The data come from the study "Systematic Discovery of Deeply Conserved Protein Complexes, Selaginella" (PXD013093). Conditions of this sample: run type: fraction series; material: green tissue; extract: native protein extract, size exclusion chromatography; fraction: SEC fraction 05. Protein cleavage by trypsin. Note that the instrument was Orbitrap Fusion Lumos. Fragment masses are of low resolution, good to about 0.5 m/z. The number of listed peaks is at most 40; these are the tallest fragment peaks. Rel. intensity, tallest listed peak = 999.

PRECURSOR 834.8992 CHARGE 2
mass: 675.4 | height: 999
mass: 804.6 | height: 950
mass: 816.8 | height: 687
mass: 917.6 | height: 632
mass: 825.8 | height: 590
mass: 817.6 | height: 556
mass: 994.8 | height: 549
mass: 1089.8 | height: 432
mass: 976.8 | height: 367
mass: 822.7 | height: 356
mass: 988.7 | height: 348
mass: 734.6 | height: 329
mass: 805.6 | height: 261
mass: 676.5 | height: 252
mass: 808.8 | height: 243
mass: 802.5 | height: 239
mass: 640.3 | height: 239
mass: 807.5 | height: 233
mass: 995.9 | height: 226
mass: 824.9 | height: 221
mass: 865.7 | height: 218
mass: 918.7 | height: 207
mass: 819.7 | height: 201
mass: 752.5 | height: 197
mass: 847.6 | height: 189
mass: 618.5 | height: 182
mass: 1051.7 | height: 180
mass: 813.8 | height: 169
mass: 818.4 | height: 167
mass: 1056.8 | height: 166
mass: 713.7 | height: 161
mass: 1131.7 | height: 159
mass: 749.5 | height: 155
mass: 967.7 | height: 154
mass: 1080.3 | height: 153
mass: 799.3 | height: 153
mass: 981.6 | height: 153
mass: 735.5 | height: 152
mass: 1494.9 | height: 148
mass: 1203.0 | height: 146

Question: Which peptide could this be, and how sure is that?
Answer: ATMYLTALEGDQAER
Reliability: 99%
Lower-ranked matches: none in contention

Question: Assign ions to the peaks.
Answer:
y5: 618.5
y6: 675.4
y6 M+1: 676.5
b7-H2O: 734.6
b7-H2O M+1: 735.5
b7: 752.5
y7: 804.6
y7 M+1: 805.6
prec-H2O++: 825.8
b8-H2O: 847.6
b8: 865.7
y8: 917.6
y8 M+1: 918.7
y9: 988.7
b9: 994.8
b9 M+1: 995.9
b10: 1051.7
y10: 1089.8
y11: 1203.0
b14: 1494.9

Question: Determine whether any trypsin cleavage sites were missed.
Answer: The peptide contains none.

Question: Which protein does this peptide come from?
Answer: Coatomer subunit gamma (SELMODRAFT_185391, D8T4Q4), residues 535 to 549; number of other genes with the same peptide: 1.

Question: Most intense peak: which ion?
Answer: At m/z 675.4 the ion is y6, which denotes the last 6 residues (GDQAER), charge 1+.

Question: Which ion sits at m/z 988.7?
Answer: The peak at m/z 988.7 is y9: the last 9 residues (ALEGDQAER), charge 1+.